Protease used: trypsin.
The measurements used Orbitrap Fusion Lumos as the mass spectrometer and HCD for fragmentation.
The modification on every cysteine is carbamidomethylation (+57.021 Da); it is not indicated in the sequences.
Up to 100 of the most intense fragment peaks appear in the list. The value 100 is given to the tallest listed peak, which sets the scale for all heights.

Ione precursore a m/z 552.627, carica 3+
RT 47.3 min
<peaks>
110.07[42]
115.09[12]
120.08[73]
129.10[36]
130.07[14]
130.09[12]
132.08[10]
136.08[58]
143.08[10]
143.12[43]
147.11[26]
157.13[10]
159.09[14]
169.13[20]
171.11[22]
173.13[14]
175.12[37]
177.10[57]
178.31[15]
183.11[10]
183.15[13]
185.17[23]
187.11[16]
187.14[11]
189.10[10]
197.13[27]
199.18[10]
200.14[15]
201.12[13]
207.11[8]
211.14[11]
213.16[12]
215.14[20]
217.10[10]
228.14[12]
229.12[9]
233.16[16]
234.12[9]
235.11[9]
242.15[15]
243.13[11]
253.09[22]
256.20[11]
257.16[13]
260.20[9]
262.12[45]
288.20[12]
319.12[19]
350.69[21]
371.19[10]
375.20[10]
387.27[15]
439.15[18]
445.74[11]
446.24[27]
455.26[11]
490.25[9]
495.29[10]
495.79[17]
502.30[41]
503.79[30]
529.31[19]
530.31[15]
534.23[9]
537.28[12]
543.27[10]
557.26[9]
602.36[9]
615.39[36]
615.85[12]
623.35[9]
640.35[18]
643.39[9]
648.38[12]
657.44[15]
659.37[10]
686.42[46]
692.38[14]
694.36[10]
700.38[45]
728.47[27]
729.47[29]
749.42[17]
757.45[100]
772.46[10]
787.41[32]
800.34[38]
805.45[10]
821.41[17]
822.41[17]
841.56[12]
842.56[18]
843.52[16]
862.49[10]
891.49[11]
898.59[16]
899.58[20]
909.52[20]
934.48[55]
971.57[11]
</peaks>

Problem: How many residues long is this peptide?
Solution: Residues: 16.

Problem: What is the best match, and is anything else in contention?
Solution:
1. AAVEDAQDVAALDLVR [0.99]

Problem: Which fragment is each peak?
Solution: 757.45 = y7; 686.42 = y6; 502.30 = y4; 800.34 = b8; 175.12 = y1; 615.39 = y5; 387.27 = y3; 242.15 = b3; 257.16 = y2-NH3; 115.09 = a2; 971.57 = y9; 371.19 = b4; 143.08 = b2; 557.26 = b6

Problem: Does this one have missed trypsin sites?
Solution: No, none.

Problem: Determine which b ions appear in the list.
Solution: b2, b3, b4, b6 and b8.

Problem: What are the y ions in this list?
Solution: y1, y3, y4, y5, y6, y7 and y9.

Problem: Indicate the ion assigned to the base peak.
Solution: That's y7 at m/z 757.45, in other words the last 7 residues (AALDLVR), charge 1+.